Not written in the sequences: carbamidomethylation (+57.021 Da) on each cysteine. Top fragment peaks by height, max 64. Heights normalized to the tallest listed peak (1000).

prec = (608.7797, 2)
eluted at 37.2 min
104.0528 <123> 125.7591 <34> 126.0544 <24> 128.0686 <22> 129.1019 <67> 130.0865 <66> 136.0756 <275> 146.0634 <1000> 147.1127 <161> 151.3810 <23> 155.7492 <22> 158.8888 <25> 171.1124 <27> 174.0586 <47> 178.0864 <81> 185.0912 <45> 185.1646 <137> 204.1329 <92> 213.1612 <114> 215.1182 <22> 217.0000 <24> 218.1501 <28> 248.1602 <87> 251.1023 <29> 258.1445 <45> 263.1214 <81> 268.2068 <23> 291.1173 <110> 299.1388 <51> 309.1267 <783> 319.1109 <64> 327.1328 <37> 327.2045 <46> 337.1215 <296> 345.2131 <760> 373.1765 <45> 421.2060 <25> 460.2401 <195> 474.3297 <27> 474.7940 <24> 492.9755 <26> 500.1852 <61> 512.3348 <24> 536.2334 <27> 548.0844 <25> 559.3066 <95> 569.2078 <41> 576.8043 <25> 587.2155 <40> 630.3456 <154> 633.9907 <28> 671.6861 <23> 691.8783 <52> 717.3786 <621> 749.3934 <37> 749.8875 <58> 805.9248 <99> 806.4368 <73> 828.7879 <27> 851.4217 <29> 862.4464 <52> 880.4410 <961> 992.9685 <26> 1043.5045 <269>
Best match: [+42.0106]-MYYSAVDPTK - secure
Mods: acetylation on the N-terminus
Elemental formula: C55H81N11O18S
Monoisotopic mass: 1215.5482 Da
Mass error: -2.7 ppm
Backbone bonds with an ion: 9 of 9
Precursor neutral mass: 1215.545 Da
Peak identities: immonium M = 104.0528, y1-H2O = 129.1019, y1-NH3 = 130.0865, immonium Y = 136.0756, a1 = 146.0634, y1 = 147.1127, int(AV) = 171.1124, b1 = 174.0586, y2 = 248.1602, int(YS) = 251.1023, int(SAV) = 258.1445, int(YY-CO) = 299.1388, a2 = 309.1267, b2-H2O = 319.1109, int(YY) = 327.1328, y3-H2O = 327.2045, b2 = 337.1215, y3 = 345.2131, int(YSAV) = 421.2060, y4 = 460.2401, b3 = 500.1852, y5 = 559.3066, b4-H2O = 569.2078, b4 = 587.2155, y6 = 630.3456, y7 = 717.3786, y8 = 880.4410, y9 = 1043.5045

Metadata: Source organism: Homo sapiens. Dissociation method: HCD.